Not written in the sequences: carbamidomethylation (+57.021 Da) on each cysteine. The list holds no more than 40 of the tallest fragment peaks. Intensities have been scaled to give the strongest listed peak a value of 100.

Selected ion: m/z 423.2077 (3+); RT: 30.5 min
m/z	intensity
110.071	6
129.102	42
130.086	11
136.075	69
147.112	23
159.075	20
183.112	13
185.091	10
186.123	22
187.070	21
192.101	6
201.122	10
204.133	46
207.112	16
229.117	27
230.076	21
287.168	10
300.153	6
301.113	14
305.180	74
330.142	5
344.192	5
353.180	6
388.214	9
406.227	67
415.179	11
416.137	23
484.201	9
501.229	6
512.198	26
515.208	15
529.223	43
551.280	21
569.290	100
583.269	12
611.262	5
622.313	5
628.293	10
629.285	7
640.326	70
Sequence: IDAN[+0.9840]NVAYTTGK
Confidence in the match: 75%
Runners-up: IDANN[+0.9840]VAYTTGK (confidence 25%)
These differ only in where the modification sits.
Species: Homo sapiens | Observed mass: 1266.601 Da
Peak identities under the best match: y5 569.29, y3 305.18, y6 640.33, Imm-Y 136.08, y4 406.23, y2 204.13, b5 529.22, y1-H2O 129.10, b2 229.12, b5-NH3 512.20, internal-DAN[+0.9840]N 416.14, y1 147.11, y2-H2O 186.12, internal-N[+0.9840]N 230.08, internal-DA 187.07, y5-H2O 551.28, internal-TG 159.08, internal-AN[+0.9840]N 301.11, b4 415.18, y1-NH3 130.09, a2 201.12, b6 628.29, y3-H2O 287.17, y4-H2O 388.21, a5 501.23, b3 300.15, b6-NH3 611.26, y6-H2O 622.31

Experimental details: Sample: Homo sapiens. Proteins were subjected to digestion with trypsin. The fragmentation method was HCD.